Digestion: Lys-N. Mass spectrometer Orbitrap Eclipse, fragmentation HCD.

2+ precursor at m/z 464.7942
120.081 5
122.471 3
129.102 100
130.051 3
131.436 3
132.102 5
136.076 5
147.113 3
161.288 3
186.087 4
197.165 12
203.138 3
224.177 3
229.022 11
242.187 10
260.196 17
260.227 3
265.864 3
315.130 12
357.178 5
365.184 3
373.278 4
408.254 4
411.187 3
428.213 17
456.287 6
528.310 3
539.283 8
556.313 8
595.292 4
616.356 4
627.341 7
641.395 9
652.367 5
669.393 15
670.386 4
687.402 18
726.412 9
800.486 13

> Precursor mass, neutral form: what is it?
Neutral mass: 927.574 Da; formula: (m/z − 1.00728) × 2.

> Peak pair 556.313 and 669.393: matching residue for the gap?
Gap 113.080: leucine or isoleucine (L/I), residue mass 113.084.

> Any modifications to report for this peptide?
No reportable modification.

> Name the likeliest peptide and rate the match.
KIANELKL - 0.99

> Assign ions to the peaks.
* 132.10 = y1
* 224.18 = b2-H2O
* 242.19 = b2
* 260.20 = y2
* 315.13 = int. ANE
* 357.18 = int. NEL
* 373.28 = y3
* 428.21 = int. IANE
* 456.29 = p-NH3^2
* 528.31 = a5
* 539.28 = b5-NH3
* 556.31 = b5
* 616.36 = y5
* 641.40 = a6
* 652.37 = b6-NH3
* 669.39 = b6
* 670.39 = y6-NH3
* 687.40 = y6
* 800.49 = y7

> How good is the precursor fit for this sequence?
The m/z should be 464.7949 in theory, so the error is -1.6 ppm.

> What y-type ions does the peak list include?
y1, y2, y3, y5, y6 and y7.

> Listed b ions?
b2, b5 and b6.

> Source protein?
Serine/threonine-protein kinase MARK1 (MARK1, Q9P0L2), residues 788 to 795; it is shared, with other genes numbering 2.